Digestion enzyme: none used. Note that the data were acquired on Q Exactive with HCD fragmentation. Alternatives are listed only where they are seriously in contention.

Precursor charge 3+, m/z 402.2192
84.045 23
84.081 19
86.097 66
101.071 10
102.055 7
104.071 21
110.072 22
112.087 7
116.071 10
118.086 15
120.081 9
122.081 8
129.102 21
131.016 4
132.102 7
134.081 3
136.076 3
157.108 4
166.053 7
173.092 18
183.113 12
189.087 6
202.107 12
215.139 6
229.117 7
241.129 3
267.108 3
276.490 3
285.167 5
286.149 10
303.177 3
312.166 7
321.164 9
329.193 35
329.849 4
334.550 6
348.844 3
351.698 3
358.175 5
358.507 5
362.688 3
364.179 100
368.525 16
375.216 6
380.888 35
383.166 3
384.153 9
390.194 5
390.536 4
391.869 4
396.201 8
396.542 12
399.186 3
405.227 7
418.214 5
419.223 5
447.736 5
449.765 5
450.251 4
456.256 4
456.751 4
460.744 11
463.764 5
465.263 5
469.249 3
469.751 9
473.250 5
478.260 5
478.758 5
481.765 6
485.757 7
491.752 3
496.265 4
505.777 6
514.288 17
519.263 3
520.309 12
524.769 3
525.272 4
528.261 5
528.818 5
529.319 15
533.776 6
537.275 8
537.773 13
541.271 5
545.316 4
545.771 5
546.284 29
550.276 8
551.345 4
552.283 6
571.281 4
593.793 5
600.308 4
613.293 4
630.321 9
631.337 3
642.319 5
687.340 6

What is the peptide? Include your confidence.
LERENIRKM(ox)
Certainty: 0.98

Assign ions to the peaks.
86.097 = immonium L/I, 380.888 = prec-64^3+, 546.284 = y8^2+, 84.045 = immonium E-18, 84.081 = immonium K-17, 514.288 = y8-64^2+, 537.773 = y8-17^2+, 520.309 = b8^2+, 396.542 = prec-17^3+, 537.275 = y8-18^2+, 102.055 = immonium E, 112.087 = immonium R-17, 166.053 = y1, 481.765 = y7^2+, 215.139 = a2, 473.250 = y7-17^2+, 449.765 = y7-64^2+, 642.319 = b5, 450.251 = y3, 456.256 = b7^2+

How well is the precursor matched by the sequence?
Since the calculated m/z is 402.2204, the error works out to -3.0 ppm.

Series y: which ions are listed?
y1, y3, y7 and y8.

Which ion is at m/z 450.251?
m/z 450.251 is identified as y3, representing the last 3 residues (RKM), charge 1+.

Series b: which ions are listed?
b5, b7 and b8.